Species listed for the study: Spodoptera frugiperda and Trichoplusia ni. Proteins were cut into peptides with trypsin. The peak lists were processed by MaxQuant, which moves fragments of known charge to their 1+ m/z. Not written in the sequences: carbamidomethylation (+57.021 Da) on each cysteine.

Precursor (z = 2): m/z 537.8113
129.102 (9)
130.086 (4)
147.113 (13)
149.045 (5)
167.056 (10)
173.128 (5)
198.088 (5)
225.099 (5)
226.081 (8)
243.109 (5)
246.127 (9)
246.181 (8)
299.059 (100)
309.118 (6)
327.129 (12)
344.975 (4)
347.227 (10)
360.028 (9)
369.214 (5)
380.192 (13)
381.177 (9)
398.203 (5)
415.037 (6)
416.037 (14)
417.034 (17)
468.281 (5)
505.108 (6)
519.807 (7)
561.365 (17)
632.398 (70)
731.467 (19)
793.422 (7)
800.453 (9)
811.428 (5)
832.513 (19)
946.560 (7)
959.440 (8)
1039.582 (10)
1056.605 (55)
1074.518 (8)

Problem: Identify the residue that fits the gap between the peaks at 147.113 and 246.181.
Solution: The distance between the peaks is 99.068, which fits the residue mass of valine (V), 99.068.

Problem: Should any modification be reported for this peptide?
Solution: No reportable modification.

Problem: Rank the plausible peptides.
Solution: QNTVATLTVK
Conf.: 99%

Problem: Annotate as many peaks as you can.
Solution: 129.102 [y1-H2O]; 130.086 [y1-NH3]; 147.113 [y1]; 225.099 [b2-H2O]; 226.081 [b2-NH3]; 243.109 [b2]; 246.181 [y2]; 327.129 [b3-NH3]; 347.227 [y3]; 561.365 [y5]; 632.398 [y6]; 731.467 [y7]; 811.428 [b8-H2O]; 832.513 [y8]; 946.560 [y9]

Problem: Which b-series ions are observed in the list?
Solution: b2.